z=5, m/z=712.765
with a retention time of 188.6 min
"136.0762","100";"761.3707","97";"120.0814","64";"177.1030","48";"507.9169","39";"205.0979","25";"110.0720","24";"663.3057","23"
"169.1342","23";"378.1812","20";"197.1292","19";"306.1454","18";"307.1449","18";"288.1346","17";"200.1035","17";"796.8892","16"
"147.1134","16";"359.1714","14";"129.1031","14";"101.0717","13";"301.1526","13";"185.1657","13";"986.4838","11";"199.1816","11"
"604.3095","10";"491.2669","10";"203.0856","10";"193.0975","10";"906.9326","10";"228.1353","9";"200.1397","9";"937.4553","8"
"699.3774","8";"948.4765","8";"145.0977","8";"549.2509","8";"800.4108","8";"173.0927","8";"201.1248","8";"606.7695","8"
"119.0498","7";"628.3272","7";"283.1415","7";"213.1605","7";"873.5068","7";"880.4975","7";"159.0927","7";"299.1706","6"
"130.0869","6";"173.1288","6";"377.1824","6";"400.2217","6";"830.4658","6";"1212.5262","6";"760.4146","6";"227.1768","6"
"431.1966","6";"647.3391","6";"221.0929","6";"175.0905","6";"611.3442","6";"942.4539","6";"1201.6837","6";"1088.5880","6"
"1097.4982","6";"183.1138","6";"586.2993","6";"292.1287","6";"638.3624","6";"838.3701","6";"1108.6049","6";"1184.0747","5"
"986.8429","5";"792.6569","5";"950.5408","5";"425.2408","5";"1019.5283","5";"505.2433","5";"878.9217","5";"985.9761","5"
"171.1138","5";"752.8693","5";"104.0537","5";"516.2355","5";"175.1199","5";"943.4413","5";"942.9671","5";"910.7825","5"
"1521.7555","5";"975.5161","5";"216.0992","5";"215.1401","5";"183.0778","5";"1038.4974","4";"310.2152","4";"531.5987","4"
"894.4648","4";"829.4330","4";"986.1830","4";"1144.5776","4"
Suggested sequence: GFTAQVIILNHPGQISAGYAPVLDC[Carbamidomethyl]HTAHIAC[Carbamidomethyl]K (confident, 99%)
Modified residues: carbamidomethylation on C25 and carbamidomethylation on C32 | Theoretical neutral mass: 3558.7864 Da | Share of listed intensity explained: 82% | Bond coverage: 21 of 32 | Order taken from the database: G1-F2, L9-I15, G18-Y19, P21-V22, C25-H26, T27-A28
Peak annotations:
y1 +K 147.1134
y2 +C[Carbamidomethyl] 307.1449
y3 +A 378.1812
y4 +I 491.2669
y5 +H 628.3272
y7 +TA 800.4108
y9 +C[Carbamidomethyl]H 1097.4982
y9 2+ 549.2509
y10 +D 1212.5262
y10 2+ 606.7695
y11 2+ +L 663.3057
y13 +PV 1521.7555
y13 2+ 761.3707
y13 3+ 507.9169
y14 2+ +A 796.8892
y14 3+ 531.5987
y16 2+ +GY 906.9326
y17 2+ +A 942.4539
y18 2+ +S 985.9761
y25 3+ 910.7825
y26 3+ +I 948.4765
y27 3+ +I 986.1830
b2 +GF 205.0979
b3 +T 306.1454
b4 +A 377.1824
b5 +Q 505.2433
b6 +V 604.3095
y1-H2O 129.1031
y1-NH3 130.0869
b3-H2O 288.1346
b4-H2O 359.1714
b6-H2O 586.2993
b7-H2O 699.3774
b19-H2O 2+ 975.5161
a2 177.1030
internal TA-CO 145.0977
internal PV-CO 169.1342
internal TA 173.0927
internal IS-CO 173.1288
internal IS-H2O 183.1138
internal VI-CO 185.1657
internal GY-CO 193.0975
internal PV 197.1292
internal II-CO 199.1816
internal AQ 200.1035
internal QV-CO 200.1397
internal IS 201.1248
internal VI 213.1605
internal SAG 216.0992
internal GY 221.0929
internal II 227.1768
internal QV 228.1353
internal PGQ 283.1415
internal AGY 292.1287
internal AQV 299.1706
internal TAQ 301.1526
internal PVL 310.2152
internal TAQV 400.2217
internal PVLD 425.2408
imm Q 101.0717
imm H 110.0720
imm F 120.0814
imm Y 136.0762
y18 2+ isotope 986.4838

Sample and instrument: Source organism: Homo sapiens. Conditions of this sample: material: cells; extract: HLA class I bound peptides (immunoprecipitation); fraction: SCX fraction 3. The fragmentation method was HCD.